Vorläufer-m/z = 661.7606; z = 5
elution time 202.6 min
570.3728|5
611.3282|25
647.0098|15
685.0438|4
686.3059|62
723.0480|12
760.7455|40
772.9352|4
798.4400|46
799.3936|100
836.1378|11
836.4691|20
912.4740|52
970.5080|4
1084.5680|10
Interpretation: GIRDDELLLLDLHQEPLLHQEAWGLKPR
Est. probability: 0.90
PTMs: none
Chemical formula: C149H238N42O43
Calculated monoisotopic mass: 3303.7728 Da
Bond coverage: 9 of 27
Measured neutral mass: 3303.767 Da
Residues whose order the peaks leave open: G1-E6, D11-L12, H13-E15, P16-L18, H19-W23, G24-R28
Ion assignments:
570.3728|5 = y5
611.3282|25 = y10^2
647.0098|15 = y16^3
685.0438|4 = ?
686.3059|62 = b6
723.0480|12 = y18^3
760.7455|40 = y19^3
772.9352|4 = y13^2
798.4400|46 = y20^3
799.3936|100 = b7
836.1378|11 = y21^3
836.4691|20 = y21^3 iso1
912.4740|52 = b8
970.5080|4 = ?
1084.5680|10 = ?

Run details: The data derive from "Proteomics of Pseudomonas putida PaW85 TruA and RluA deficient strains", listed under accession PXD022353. This one is from Pseudomonas putida KT2440. Sample details: strain: PaW85 (KT2440 isogenic); material: whole cells; genotype: rluA deletion; medium: M9 glucose + casamino acids; time: mid-log phase. For digestion, trypsin was used. The experiment used LTQ Orbitrap XL as its mass spectrometer.